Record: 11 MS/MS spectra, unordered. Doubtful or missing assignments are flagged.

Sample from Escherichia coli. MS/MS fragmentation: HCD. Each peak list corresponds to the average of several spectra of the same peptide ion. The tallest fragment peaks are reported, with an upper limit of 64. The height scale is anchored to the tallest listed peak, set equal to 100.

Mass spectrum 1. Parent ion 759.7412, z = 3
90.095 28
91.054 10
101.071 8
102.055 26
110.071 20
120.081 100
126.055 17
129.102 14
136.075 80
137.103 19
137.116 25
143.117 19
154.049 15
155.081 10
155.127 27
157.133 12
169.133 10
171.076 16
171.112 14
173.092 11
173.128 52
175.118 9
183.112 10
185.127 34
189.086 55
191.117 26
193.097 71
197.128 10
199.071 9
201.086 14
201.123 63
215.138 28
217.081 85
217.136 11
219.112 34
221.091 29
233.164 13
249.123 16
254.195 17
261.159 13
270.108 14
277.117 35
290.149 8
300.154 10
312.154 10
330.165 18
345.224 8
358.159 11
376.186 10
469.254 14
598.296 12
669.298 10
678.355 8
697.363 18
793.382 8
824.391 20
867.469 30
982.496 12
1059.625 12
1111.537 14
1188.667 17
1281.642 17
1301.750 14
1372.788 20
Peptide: SELEAFEVALENVR(+10.01)PTVEVK(+8.01)
How sure: 90%
Peak assignments:
102.055 Imm-E
120.081 Imm-F
137.116 y1-H2O
155.127 y1
189.086 a2
199.071 b2-H2O
217.081 b2
254.195 y2
300.154 internal-EVA
312.154 b3-H2O
330.165 b3
376.186 internal-FEV
1059.625 y9
1188.667 y10
1301.750 y11
1372.788 y12

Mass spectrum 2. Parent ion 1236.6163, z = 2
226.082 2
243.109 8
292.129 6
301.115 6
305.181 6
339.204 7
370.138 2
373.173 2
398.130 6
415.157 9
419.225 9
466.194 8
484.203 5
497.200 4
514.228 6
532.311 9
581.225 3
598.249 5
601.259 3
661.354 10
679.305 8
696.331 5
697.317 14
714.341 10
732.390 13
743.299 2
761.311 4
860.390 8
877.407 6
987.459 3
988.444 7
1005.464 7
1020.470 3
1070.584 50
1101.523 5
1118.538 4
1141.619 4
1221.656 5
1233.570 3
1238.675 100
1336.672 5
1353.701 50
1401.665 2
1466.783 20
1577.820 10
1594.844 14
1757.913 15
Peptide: VNQGDSLYQ(+0.98)IDPAPLQAELNSAK
How sure: 80%
Runners-up: VN(+0.98)QGDSLYQIDPAPLQAELNSAK [10%]
Peak assignments under the best match:
243.109 internal-NQ
301.115 internal-QGD
305.181 y3
339.204 internal-PLQ
373.173 internal-GDSL
415.157 internal-NQGD
419.225 y4
497.200 b5-NH3
514.228 b5
532.311 y5
601.259 b6
661.354 y6
696.331 b7-H2O
697.317 b7-NH3
714.341 b7
732.390 y7
877.407 b8
988.444 b9-H2O
1070.584 y10
1101.523 b10-H2O
1141.619 y11
1221.656 y12-NH3
1238.675 y12
1336.672 y13-NH3
1353.701 y13
1466.783 y14
1577.820 y15-H2O

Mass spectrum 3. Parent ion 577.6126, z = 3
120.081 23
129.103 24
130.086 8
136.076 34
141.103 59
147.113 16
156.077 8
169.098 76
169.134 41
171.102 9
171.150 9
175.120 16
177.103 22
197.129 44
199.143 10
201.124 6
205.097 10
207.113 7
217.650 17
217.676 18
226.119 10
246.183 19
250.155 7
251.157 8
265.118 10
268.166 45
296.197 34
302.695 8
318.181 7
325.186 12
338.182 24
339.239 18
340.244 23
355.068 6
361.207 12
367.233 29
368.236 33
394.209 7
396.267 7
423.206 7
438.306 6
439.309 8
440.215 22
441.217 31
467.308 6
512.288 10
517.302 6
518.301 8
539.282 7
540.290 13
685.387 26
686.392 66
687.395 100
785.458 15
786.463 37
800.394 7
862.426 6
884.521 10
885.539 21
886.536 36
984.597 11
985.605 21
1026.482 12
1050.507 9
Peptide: GFLAYESTDETDKVR
How sure: 90%
Peak assignments:
120.081 Imm-F
136.076 Imm-Y
175.120 y1
177.103 a2
205.097 b2
250.155 y4-H2O++
318.181 b3
423.206 y7-NH3++
862.426 y7
1050.507 y9

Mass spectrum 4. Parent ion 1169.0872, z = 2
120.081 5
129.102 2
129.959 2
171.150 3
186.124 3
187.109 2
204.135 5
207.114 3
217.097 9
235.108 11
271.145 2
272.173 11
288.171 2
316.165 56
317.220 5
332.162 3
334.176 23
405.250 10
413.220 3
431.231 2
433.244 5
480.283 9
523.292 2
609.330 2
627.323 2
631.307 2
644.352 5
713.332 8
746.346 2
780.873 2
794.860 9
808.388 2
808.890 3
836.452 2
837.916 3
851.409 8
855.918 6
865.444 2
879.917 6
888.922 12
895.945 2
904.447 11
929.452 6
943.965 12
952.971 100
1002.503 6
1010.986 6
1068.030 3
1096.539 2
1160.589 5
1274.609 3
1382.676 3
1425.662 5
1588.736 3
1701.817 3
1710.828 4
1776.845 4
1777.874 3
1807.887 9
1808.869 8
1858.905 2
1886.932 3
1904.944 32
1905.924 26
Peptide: FSVVPPGTGIC(+57.02)HQVNLEYLGK with a sodium ion in place of a proton (+21.982 Da); the site is not settled
How sure: 99%
Peak assignments:
120.081 Imm-F
129.102 y1-H2O
186.124 y2-H2O
187.109 y2-NH3
204.135 y2
207.114 a2
217.097 b2-H2O
235.108 b2
316.165 b3-H2O
317.220 y3
334.176 b3
405.250 a4
433.244 b4
480.283 y4
523.292 internal-PPGTGI
631.307 y5
855.918 y15++
904.447 y16++
929.452 b17++
943.965 y17-H2O++
952.971 y17++
1002.503 y18++
1010.986 b18++
1160.589 precursor-NH3++
1710.828 y15
1807.887 y16
1808.869 y16 13C
1886.932 y17-H2O
1904.944 y17
1905.924 y17 13C

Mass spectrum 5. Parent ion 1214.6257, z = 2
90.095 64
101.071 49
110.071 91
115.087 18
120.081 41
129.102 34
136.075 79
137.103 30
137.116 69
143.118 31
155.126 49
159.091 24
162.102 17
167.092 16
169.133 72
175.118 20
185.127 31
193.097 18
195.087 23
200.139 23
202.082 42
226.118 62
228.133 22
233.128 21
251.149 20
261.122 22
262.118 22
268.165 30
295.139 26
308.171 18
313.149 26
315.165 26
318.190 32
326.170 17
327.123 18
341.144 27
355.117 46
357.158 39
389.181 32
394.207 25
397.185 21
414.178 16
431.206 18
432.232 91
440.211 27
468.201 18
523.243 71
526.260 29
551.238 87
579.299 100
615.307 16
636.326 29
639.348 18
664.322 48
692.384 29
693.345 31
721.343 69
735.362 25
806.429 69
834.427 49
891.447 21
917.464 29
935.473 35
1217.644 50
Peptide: AVPVCGH(+57.02)LGLT(+57.02)PQSVNIFGGYK(+57.02)
How sure: 55%
Runners-up: QTQPPRHFTDATLLSAM(+15.99)TGIAR [5%]
Peak assignments under the best match:
101.071 Imm-Q
110.071 Imm-H
120.081 Imm-F
136.075 Imm-Y
143.118 a2
268.165 b3
693.345 a7
721.343 b7
806.429 a8
834.427 b8
891.447 b9

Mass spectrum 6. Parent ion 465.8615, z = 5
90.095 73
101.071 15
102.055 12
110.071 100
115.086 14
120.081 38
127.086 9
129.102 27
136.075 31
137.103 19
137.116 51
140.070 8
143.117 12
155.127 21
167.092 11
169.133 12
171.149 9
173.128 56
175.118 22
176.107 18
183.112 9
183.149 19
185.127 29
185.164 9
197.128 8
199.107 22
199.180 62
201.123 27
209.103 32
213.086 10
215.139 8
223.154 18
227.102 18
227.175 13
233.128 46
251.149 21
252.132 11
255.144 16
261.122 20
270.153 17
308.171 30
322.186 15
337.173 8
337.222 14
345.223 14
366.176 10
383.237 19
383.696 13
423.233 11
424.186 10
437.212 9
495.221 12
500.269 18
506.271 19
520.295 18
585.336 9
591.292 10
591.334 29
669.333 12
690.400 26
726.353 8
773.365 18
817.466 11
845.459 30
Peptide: LIDK(+8.01)TEHPGPLPETVVAHLDK(+8.01)
How sure: 90%
Peak assignments:
102.055 Imm-E
110.071 Imm-H
137.116 y1-H2O
155.127 y1
199.180 a2
227.175 b2
252.132 internal-PGP
270.153 y2
308.171 internal-VAH
322.186 internal-AHL
366.176 internal-HLD
383.237 y3
423.233 b7++
437.212 internal-AHLD
500.269 b9++
520.295 y4
591.334 y5
690.400 y6
817.466 a7
845.459 b7

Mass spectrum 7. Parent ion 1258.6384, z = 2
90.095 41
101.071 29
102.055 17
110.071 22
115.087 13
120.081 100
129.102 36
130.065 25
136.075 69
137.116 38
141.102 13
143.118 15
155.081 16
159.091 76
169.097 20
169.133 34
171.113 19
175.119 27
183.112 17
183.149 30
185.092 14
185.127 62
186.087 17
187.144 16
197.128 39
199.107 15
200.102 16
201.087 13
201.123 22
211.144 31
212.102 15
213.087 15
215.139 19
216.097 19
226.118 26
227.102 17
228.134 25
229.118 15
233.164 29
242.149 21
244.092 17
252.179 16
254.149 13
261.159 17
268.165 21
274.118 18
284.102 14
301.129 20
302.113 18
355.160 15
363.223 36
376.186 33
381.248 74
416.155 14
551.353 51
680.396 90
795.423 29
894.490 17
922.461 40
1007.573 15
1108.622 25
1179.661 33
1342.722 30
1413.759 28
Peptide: LFDWGGAENLAYATLVDEGIPVR(+10.01)
How sure: 99%
Peak assignments:
102.055 Imm-E
120.081 Imm-F
136.075 Imm-Y
143.118 internal-GI-CO
159.091 Imm-W
169.133 internal-PV-CO
171.113 internal-GI
183.149 internal-IP-CO
185.127 y1
186.087 internal-GGA
187.144 internal-TL-CO
197.128 internal-PV
201.087 internal-AE
211.144 internal-IP
215.139 internal-TL
216.097 internal-EN-CO
228.134 internal-NL
233.164 a2
244.092 internal-EN
261.159 b2
268.165 internal-GIP
274.118 internal-DW-CO
301.129 internal-WGG
302.113 internal-DW
376.186 b3
381.248 y3
416.155 internal-DWGG
551.353 y5
680.396 y6
795.423 y7
894.490 y8
1007.573 y9
1108.622 y10
1179.661 y11
1342.722 y12
1413.759 y13

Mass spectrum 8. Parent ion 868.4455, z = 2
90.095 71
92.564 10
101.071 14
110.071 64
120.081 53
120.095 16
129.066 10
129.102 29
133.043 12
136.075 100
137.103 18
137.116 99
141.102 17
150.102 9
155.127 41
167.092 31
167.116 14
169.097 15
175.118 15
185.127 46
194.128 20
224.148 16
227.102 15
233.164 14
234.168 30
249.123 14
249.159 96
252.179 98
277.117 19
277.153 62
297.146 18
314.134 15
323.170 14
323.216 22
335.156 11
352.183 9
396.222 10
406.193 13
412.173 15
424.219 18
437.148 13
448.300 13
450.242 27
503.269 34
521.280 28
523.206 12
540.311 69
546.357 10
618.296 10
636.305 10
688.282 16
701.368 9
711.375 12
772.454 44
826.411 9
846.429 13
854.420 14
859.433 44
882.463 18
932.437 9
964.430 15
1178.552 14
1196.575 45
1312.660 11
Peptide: R(+10.01)QEVTTEGGLDVAGQR(+10.01)
How sure: 90%
Peak assignments:
101.071 Imm-Q
167.116 y1-H2O
185.127 y1
396.222 a3
424.219 b3
540.311 y5
854.420 b7
859.433 precursor-H2O++
882.463 y9
1196.575 b11
1312.660 y13

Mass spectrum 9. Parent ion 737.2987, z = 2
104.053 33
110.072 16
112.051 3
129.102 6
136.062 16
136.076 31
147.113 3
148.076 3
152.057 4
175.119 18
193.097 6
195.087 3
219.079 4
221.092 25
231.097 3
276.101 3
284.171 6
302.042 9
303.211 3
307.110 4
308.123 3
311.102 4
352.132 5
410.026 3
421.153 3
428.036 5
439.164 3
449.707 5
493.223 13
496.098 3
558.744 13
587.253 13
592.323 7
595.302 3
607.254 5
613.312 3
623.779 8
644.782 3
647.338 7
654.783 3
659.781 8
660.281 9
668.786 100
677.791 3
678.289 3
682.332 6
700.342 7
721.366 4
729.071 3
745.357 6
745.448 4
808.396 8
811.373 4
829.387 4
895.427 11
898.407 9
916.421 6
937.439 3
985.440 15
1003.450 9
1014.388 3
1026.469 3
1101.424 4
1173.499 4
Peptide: FY(+79.97)GMSSESAMKR
How sure: 99%
Peak assignments:
104.053 Imm-M
136.076 Imm-Y
175.119 y1
276.101 internal-GMS
303.211 y2
592.323 y5
721.366 y6
808.396 y7
895.427 y8
1026.469 y9

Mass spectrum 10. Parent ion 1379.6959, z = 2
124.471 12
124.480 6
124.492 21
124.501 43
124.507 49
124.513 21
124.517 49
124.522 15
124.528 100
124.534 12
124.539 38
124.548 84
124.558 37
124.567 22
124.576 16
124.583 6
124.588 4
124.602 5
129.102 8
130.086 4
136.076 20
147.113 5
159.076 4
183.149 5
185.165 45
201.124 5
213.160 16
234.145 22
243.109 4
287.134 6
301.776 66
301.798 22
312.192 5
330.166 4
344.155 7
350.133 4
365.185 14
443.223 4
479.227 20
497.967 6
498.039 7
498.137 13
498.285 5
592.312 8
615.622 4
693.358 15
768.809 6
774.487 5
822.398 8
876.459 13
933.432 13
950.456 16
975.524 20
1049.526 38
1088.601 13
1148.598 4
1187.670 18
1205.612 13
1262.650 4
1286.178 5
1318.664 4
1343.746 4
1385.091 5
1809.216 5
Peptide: VLPITIHGDAAVT(+79.97)GQGVVQETLNMSK
How sure: 99%
Peak assignments:
129.102 y1-H2O
130.086 y1-NH3
147.113 y1
185.165 a2
213.160 b2
234.145 y2
243.109 internal-GQG
312.192 internal-PIT
365.185 y3
479.227 y4
592.312 y5
693.358 y6
774.487 b7
822.398 y7
933.432 y8-NH3
950.456 y8
1049.526 y9
1088.601 b11
1148.598 y10
1187.670 b12
1205.612 y11

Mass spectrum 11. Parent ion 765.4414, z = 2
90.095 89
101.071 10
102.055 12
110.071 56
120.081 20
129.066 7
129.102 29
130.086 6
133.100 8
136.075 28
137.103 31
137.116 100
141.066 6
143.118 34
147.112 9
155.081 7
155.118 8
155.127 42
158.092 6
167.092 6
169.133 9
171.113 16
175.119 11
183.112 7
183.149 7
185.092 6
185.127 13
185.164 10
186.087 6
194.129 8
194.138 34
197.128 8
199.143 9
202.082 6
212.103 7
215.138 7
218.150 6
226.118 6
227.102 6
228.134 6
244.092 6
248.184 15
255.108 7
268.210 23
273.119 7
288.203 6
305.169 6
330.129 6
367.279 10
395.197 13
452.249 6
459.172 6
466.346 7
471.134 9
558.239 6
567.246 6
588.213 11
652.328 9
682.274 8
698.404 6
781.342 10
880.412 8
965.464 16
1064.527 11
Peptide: GLIGK(+8.01)EEDDVVVIK(+8.01)
How sure: 90%
Peak assignments:
102.055 Imm-E
137.116 y1-H2O
143.118 a2
155.127 y1
171.113 b2
268.210 y2
367.279 y3
466.346 y4
965.464 b9
1064.527 b10